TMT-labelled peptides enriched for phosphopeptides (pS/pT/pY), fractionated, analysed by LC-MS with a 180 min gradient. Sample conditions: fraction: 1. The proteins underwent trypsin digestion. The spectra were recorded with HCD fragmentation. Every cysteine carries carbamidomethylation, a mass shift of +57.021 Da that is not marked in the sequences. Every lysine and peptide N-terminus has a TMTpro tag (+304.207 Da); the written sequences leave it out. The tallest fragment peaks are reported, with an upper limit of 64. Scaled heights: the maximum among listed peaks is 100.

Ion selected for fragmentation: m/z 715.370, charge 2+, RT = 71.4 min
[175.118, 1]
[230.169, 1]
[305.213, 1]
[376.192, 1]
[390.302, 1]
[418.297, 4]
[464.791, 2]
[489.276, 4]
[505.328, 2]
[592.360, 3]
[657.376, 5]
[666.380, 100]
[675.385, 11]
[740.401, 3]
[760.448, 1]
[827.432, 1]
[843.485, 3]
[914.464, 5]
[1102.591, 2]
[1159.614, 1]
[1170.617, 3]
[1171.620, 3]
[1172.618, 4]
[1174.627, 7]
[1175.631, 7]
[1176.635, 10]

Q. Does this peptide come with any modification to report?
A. Yes, the peptide bears phosphorylation on T6.

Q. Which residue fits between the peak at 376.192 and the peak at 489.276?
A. A difference of 113.084 is observed; it matches leucine or isoleucine (L/I), residue mass 113.084.

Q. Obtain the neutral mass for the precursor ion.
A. 1428.725 Da, found by subtracting 1.00728 from the m/z and multiplying the difference by 2.

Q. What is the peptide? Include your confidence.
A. LSSPAT[Phospho]LNSR
Confidence in the match: 98%

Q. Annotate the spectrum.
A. y1 at 175.118, intact tag at 305.213, y3 at 376.192, a1 at 390.302, b1 at 418.297, y4 at 489.276, b2 at 505.328, b3 at 592.360, p-H3PO4++ at 666.380, y7-H3PO4 at 740.401, b5 at 760.448, y8-H3PO4 at 827.432, b6-H3PO4 at 843.485, y9-H3PO4 at 914.464

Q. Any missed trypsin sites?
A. Zero missed sites.

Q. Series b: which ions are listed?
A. b1, b2, b3 and b5.

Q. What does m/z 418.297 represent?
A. m/z 418.297, ion b1, the first residue (L), charge 1+.

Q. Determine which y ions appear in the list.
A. y1, y3 and y4.